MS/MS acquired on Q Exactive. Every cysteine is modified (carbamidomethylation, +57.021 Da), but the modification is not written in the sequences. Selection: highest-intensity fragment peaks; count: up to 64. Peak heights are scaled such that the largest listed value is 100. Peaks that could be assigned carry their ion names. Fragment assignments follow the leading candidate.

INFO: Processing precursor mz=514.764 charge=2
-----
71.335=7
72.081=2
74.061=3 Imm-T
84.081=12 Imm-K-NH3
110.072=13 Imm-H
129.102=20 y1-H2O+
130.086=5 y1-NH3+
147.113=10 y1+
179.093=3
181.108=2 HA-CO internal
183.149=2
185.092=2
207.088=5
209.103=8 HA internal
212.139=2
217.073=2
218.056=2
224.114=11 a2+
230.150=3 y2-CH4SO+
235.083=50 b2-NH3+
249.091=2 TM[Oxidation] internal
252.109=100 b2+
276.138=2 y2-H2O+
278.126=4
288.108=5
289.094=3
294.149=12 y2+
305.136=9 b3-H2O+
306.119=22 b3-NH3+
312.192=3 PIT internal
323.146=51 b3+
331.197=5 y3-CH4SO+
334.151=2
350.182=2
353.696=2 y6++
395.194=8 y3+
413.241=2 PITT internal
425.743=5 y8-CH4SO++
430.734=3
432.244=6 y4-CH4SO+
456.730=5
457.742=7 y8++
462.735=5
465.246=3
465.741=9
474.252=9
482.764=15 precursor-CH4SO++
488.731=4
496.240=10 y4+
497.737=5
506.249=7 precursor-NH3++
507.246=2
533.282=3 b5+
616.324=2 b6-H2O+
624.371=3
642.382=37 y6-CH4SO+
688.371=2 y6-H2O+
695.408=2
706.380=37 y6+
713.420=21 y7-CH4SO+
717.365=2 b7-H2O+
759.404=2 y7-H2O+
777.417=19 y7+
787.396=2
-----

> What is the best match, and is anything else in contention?
NHAPITTM[Oxidation]K, probability 99%

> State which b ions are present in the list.
b2, b3 and b5.

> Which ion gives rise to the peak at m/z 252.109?
You are looking at b2+ at m/z 252.109, which corresponds to the first 2 residues (NH), charge 1+.

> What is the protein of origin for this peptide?
Semaphorin-3C (SEMA3C, Q99985), residues 482 to 490.